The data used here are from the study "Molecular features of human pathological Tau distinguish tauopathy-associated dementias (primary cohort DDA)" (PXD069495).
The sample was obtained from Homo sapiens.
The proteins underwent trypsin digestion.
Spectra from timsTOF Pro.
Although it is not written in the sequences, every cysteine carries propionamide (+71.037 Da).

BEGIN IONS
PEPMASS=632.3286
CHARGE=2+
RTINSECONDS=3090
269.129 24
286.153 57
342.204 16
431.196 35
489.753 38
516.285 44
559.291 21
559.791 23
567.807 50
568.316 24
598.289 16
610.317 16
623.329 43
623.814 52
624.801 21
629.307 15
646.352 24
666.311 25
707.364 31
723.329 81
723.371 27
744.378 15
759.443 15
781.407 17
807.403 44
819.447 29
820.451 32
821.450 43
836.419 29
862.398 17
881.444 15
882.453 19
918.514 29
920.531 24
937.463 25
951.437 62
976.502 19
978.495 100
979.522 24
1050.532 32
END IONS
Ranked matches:
1) ERPTYTNLNR (0.99)
PTMs: none | Calculated mass: 1262.6367 Da | Matched intensity: 39% | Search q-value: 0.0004 | Neutral mass: 1262.643 Da | Termini: one end was not made by the enzyme | Residues whose order the peaks leave open: T4-T6, L8-R10
Peaks accounted for: 269.129 b2-NH3; 286.153 b2; 489.753 y8^2+; 516.285 y4; 559.291 y9-NH3^2+; 559.791 y9-NH3^2+ isotope; 567.807 y9^2+; 623.329 prec-H2O^2+; 623.814 prec-NH3^2+; 629.307 b5-H2O; 862.398 b7; 881.444 y7; 978.495 y8